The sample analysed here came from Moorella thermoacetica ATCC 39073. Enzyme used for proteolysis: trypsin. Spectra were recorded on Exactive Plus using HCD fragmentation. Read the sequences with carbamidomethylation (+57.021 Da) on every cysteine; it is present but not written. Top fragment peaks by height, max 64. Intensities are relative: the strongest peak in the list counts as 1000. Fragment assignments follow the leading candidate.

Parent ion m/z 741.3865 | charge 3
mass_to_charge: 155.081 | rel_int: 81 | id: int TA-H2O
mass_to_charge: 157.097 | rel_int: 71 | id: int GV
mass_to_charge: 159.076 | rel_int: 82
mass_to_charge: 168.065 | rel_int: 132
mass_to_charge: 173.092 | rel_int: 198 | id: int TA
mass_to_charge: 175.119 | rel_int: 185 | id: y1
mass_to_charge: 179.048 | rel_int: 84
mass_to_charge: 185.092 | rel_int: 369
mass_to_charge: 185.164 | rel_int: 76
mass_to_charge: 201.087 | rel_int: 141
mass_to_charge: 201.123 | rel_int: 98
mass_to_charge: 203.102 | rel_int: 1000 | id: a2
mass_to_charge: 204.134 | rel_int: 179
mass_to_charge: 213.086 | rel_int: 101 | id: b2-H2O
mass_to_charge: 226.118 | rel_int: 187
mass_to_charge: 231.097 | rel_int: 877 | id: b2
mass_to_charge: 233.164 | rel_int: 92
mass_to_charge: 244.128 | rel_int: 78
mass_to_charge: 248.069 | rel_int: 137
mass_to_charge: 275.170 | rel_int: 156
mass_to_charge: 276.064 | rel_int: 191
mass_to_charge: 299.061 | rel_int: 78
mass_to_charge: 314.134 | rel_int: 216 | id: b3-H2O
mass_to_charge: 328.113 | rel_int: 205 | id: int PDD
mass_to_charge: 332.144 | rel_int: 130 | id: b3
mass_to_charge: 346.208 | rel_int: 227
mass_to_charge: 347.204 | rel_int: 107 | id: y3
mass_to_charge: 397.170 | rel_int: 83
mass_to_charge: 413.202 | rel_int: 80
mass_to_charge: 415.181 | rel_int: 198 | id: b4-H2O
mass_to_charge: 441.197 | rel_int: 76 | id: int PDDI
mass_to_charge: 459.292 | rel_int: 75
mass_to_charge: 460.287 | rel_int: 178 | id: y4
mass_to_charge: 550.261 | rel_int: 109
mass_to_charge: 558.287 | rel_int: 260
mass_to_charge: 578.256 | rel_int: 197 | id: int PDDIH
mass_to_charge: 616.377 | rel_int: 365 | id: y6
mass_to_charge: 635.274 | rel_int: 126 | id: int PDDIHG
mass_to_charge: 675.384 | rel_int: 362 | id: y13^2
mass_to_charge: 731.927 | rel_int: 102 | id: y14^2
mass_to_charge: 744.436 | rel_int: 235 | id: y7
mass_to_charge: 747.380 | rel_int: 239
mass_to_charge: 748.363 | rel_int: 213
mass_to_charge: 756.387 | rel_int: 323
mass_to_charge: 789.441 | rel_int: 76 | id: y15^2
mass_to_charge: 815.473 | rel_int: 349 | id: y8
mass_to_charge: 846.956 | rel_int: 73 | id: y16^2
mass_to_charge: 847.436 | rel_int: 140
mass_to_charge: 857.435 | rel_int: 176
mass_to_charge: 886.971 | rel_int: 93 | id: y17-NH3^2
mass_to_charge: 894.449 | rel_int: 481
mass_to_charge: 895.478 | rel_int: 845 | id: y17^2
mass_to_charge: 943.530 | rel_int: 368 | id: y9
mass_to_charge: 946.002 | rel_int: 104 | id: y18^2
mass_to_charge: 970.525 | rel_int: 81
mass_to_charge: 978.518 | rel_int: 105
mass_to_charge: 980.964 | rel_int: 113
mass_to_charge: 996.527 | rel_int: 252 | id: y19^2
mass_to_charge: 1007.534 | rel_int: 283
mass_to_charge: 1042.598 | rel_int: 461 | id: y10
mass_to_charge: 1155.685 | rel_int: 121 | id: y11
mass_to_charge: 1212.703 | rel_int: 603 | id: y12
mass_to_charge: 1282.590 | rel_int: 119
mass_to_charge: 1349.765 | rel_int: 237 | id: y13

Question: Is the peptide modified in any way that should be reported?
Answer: No modifications to list.

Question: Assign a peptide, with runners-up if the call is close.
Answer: TETTPDDIHGIVQAQGVLTAR
Confidence: secure

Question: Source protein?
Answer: Pyruvate, phosphate dikinase (Moth_0607, Q2RKV2), residues 428 to 448 (not unique: other genes encoding it, 1).